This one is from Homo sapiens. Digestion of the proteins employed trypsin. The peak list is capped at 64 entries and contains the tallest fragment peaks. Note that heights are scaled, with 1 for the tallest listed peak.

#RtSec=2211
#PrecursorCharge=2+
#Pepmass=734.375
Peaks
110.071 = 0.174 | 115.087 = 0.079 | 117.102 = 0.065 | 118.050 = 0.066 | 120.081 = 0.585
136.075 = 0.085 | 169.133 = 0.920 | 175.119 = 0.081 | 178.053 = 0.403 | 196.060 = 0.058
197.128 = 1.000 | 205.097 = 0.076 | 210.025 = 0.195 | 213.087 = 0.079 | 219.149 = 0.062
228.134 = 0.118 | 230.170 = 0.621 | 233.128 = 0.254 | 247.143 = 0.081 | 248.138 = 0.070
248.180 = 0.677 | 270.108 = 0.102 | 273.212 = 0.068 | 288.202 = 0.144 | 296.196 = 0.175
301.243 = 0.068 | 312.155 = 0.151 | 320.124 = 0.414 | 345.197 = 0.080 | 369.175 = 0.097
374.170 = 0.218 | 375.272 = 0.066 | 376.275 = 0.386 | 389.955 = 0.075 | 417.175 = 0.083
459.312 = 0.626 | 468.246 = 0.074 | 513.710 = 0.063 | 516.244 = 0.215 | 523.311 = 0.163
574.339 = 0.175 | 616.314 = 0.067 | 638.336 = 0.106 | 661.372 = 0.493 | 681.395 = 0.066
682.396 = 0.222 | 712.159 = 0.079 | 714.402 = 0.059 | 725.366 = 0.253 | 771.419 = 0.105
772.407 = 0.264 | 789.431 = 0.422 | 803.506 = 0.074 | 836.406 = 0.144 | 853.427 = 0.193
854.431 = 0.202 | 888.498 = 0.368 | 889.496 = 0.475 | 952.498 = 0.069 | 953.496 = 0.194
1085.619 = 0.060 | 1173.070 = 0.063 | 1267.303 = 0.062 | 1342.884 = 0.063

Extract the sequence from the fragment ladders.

Precursor: m/z 734.375; charge: 2+; neutral mass: 1466.735 Da.

y fragments, read from the C-terminus, starting with one water and one proton (19.018):
y1 376.275: +357.257 = K(+229.16)
y2 523.311: +147.036 = M(+15.99)
y3 638.336: +115.025 = D
y4 725.366: +87.030 = S
y5 853.427: +128.061 = Q
y6 952.498: +99.071 = V
Delta (MH+ - last y): 515.24 = a gap (residues unknown)

Take a proton (1.007) as the start and read the b series from the N-terminus:
b2 205.097: +204.090 = a mass that would fit F + G
b3 320.124: +115.027 = D
b4 417.175: +97.051 = P
b5 516.244: +99.069 = V

Together the steps give [204.090 Da]DPVVQSDM(+15.99)K(+229.16), with each open stretch written as its mass.

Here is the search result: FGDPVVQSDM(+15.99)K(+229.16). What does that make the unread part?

FG accounts for the 204.090 gap (calc. 204.090).
Calculated mass 1466.728 Da; observed 1466.735 Da.

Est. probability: 0.90
Fragment assignments: 120.081 immonium F, 205.097 b2, 230.170 tag ion, 270.108 internal-GDP, 296.196 internal-PVV, 312.155 internal-DPV, 320.124 b3, 369.175 internal-GDPV, 376.275 y1, 417.175 b4, 459.312 y2-64, 516.244 b5, 523.311 y2, 574.339 y3-64, 638.336 y3, 661.372 y4-64, 725.366 y4, 789.431 y5-64, 836.406 y5-17, 853.427 y5, 854.431 y5 isotope, 888.498 y6-64, 952.498 y6